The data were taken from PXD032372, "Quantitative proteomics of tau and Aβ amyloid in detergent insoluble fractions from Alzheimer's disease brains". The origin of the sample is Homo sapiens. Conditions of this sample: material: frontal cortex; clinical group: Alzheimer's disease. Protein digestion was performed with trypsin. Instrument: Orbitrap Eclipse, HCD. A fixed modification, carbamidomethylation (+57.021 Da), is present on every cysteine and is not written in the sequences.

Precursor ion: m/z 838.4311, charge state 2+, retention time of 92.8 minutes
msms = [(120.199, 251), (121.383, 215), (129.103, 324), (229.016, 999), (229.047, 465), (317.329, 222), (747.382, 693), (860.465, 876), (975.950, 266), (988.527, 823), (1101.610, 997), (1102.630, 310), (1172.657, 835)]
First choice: VSEGMALQLGCLELR
Est. probability: 90%
Mods: only the fixed ones | Formula: C70H122N20O23S2 | Mass error: +2.6 ppm | Explained intensity: 58% | Bonds covered: 5 of 14 | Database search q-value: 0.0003 | Organism: Homo sapiens
Peaks accounted for:
- 747.382: y6
- 860.465: y7
- 988.527: y8
- 1101.610: y9
- 1172.657: y10